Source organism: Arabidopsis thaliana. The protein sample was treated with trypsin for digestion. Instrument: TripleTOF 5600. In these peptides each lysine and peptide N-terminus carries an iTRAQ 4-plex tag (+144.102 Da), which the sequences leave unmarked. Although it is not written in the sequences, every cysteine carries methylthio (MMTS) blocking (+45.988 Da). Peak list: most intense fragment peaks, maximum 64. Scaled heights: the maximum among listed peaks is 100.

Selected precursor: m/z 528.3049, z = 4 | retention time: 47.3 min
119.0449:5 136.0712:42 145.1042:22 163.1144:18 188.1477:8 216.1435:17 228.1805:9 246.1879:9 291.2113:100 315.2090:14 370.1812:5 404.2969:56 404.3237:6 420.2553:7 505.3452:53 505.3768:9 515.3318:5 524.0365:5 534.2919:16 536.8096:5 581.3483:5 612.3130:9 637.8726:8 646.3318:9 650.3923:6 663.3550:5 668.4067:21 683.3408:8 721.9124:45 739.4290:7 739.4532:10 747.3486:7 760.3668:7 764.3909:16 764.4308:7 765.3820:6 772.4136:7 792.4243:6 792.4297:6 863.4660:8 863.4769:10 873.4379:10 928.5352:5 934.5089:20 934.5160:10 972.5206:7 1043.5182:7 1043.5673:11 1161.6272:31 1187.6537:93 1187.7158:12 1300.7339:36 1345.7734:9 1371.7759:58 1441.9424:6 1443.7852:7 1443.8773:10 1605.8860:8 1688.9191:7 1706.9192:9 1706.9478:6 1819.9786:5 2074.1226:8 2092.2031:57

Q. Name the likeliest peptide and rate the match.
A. AVINKEEDIAAYTIK, almost certain

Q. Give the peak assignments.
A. b1 216.1435 | y1 291.2113 | b2 315.2090 | y2 404.2969 | y3 505.3452 | b7^2 536.8096 | y4-18 650.3923 | y4 668.4067 | b11^2 721.9124 | y5 739.4532 | b8 1187.6537 | b9 1300.7339 | b10 1371.7759 | b12 1605.8860 | b13-18 1688.9191 | b13 1706.9192 | b14 1819.9786

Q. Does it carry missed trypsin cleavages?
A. Count: 1. Location: after K5.

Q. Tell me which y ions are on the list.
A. y1, y2, y3, y4 and y5.

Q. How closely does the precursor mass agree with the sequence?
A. Since the calculated m/z is 528.3084, the error works out to -6.7 ppm.

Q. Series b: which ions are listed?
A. b1, b2, b7, b8, b9, b10, b11, b12, b13 and b14.